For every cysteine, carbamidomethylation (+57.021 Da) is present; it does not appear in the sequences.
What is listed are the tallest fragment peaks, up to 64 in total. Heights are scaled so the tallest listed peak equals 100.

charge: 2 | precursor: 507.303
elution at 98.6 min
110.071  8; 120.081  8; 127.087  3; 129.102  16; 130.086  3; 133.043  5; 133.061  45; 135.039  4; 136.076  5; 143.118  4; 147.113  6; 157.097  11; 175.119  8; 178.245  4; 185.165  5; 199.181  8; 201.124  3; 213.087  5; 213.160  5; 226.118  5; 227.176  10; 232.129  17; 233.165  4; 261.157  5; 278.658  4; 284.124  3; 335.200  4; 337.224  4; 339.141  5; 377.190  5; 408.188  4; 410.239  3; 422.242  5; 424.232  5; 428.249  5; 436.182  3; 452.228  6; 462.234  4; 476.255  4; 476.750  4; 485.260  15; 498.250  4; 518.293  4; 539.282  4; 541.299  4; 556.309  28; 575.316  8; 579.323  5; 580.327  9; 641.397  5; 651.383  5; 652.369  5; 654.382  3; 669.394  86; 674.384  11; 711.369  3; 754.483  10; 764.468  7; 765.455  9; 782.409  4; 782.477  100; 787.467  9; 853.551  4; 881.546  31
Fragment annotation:
| m/z | ion |
|---|---|
| 129.102 | VG-CO internal |
| 133.061 | y2 |
| 157.097 | VG internal |
| 185.165 | LV-CO internal |
| 199.181 | LL-CO internal |
| 213.160 | LV internal |
| 227.176 | LL internal |
| 232.129 | y3 |
| 278.658 | b5^2 |
| 335.200 | b6^2 |
| 410.239 | b4-H2O |
| 428.249 | b4 |
| 539.282 | b5-NH3 |
| 556.309 | b5 |
| 641.397 | a6 |
| 651.383 | b6-H2O |
| 652.369 | b6-NH3 |
| 669.394 | b6 |
| 754.483 | a7 |
| 764.468 | b7-H2O |
| 765.455 | b7-NH3 |
| 782.477 | b7 |
| 853.551 | a8 |
| 881.546 | b8 |
Sequence: KGLEQLLVGG
Certainty: secure, 99%
Elemental formula: C45H80N12O14
Theoretical neutral mass: 1012.5917 Da
Matched intensity: 67%
Bonds covered: 5 of 9
Taxon: Homo sapiens
Neutral mass: 1012.591 Da
Order not fixed by the main ion series: K1-E4

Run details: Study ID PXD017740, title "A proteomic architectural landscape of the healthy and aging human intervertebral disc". Organism of origin: Homo sapiens. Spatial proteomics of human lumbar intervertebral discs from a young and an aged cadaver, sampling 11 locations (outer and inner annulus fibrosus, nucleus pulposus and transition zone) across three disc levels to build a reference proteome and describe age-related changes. Experimental condition: material: intervertebral disc; extract: 4M guanidine hydrochloride extract, tryptic peptides; fraction: high pH reversed-phase fraction 2. The peptides come from proteins digested with trypsin. Setup: Orbitrap Fusion Lumos, HCD.